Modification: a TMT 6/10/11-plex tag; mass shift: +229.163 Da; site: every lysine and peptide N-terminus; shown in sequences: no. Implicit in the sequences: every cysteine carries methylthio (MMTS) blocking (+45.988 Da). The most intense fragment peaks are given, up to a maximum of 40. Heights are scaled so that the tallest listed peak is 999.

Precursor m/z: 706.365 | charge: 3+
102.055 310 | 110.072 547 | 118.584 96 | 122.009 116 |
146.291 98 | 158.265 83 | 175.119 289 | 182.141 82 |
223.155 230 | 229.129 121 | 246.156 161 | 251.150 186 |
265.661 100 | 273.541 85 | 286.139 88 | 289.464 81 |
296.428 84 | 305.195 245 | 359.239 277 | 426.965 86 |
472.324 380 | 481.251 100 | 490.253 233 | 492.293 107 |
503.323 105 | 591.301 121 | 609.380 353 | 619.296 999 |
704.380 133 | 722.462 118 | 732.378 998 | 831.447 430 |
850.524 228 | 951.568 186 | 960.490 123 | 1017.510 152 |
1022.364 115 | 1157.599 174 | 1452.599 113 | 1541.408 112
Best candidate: MEEIVEGCTGALHILAR
Assignment confidence: confident, 99%
Modifications: only the fixed ones | Calculated mass: 2116.0682 Da | Measured neutral mass: 2116.073 Da
Ion assignments: 102.06 immonium E, 110.07 immonium H, 175.12 y1, 223.16 int(LH-CO), 229.13 y2-NH3, 246.16 y2, 251.15 int(LH), 286.14 int(VEG), 305.20 y5 2+, 359.24 y3, 472.32 y4, 490.25 b2, 591.30 a3, 609.38 y5, 619.30 b3, 704.38 a4, 722.46 y6, 732.38 b4, 831.45 b5, 850.52 y8, 951.57 y9, 960.49 b6, 1017.51 b7, 1157.60 y11

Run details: Organism of origin: Oryctolagus cuniculus. Sample details: strain: New Zealand White; material: left ventricular myocardium; tmt channels: daunorubicin-treated and saline control, 3 animals each. Protein cleavage by trypsin. Fragmentation was carried out by HCD, with Q Exactive as the instrument.